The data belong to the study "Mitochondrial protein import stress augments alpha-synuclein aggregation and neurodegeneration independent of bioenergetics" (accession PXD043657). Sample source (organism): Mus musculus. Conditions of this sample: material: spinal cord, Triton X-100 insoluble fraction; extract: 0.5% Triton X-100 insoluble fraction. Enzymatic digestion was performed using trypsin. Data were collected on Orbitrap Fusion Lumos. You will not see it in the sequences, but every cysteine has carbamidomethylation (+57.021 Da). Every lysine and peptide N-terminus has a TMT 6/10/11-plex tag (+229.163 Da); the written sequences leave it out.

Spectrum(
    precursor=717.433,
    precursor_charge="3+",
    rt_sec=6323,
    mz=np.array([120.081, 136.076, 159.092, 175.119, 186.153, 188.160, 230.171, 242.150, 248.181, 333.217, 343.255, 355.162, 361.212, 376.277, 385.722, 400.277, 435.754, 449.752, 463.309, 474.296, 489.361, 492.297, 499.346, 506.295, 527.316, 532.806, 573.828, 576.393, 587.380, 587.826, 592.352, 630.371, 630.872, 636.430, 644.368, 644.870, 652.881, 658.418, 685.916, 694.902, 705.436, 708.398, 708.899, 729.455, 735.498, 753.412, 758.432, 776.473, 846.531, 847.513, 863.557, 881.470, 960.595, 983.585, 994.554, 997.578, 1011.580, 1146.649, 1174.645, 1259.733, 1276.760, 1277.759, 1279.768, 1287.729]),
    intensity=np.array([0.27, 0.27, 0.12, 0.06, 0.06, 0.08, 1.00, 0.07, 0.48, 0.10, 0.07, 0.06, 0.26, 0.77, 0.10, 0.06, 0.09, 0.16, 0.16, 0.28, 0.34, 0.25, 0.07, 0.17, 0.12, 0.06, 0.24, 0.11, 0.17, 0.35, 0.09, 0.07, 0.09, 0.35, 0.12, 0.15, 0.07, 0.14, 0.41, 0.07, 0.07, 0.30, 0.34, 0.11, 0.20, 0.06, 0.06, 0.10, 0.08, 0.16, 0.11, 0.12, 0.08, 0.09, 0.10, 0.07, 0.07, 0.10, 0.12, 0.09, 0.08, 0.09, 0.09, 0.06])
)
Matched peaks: F immonium at 120.081; Y immonium at 136.076; cleaved tag at 230.171; int PEQ at 355.162; y1 at 376.277; b5++ at 385.722; b6++ at 449.752; y2 at 489.361; b7++ at 506.295; b3-NH3 at 527.316; b8++ at 587.826; y3 at 636.430; b9++ at 644.368; b9++ M+1 at 644.870; b10++ at 708.398; b10++ M+1 at 708.899; y4 at 735.498; b5-NH3 at 753.412; y5-NH3 at 846.531; y5 at 863.557; b6-NH3 at 881.470; a7 at 983.585; b7-NH3 at 994.554; b7 at 1011.580; a8 at 1146.649; b8 at 1174.645; a9 at 1259.733; b9 at 1287.729
Suggested sequence: GTRPEQLYIQVFLK 99%
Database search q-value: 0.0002; From protein: ER membrane protein complex subunit 1 (Emc1, Q8C7X2); Species: Mus musculus; Residues whose order the peaks leave open: G1-E5